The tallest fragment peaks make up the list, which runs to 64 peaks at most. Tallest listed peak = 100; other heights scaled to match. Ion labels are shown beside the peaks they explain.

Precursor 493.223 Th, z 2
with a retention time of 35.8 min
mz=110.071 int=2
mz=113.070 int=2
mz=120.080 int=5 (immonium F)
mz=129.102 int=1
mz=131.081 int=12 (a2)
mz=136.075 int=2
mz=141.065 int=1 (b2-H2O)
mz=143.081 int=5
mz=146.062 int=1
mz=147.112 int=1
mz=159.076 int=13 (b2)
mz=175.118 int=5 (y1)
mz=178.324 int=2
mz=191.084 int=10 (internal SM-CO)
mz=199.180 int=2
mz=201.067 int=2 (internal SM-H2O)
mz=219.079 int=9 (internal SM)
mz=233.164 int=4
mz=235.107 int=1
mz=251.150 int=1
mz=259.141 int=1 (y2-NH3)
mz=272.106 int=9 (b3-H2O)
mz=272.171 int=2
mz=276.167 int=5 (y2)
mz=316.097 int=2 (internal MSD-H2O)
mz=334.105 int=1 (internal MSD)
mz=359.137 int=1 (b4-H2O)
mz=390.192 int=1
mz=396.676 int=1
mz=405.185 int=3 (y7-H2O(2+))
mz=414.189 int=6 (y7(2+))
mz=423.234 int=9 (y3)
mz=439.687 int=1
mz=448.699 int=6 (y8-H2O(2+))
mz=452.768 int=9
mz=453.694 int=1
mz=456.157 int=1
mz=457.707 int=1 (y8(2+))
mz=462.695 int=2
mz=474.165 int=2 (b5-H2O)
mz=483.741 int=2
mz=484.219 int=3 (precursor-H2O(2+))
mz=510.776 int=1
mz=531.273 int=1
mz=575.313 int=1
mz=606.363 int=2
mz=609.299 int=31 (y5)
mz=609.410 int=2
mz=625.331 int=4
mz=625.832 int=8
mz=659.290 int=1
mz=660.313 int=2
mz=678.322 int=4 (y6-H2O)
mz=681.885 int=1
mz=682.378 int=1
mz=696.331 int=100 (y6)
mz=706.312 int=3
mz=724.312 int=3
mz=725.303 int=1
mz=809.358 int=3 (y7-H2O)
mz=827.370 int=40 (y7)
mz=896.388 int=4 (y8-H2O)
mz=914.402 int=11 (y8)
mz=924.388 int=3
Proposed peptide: ASMSDAFTR [confident]
Mods: none
Formula: C40H64N12O15S
Theoretical neutral mass: 984.4335 Da
Matched intensity: 79%
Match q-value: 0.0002
Precursor neutral mass: 984.431 Da
Cleavage: one end was not made by the enzyme

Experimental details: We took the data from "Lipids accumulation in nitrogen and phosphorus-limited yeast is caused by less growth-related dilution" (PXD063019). Species listed for the study: Yarrowia lipolytica and Rhodotorula toruloides. Recorded for this sample: strain: IFO0880; material: cells; method: label-free data-dependent acquisition, Orbitrap Fusion Lumos. Protein cleavage by trypsin. Method used for fragmentation: HCD.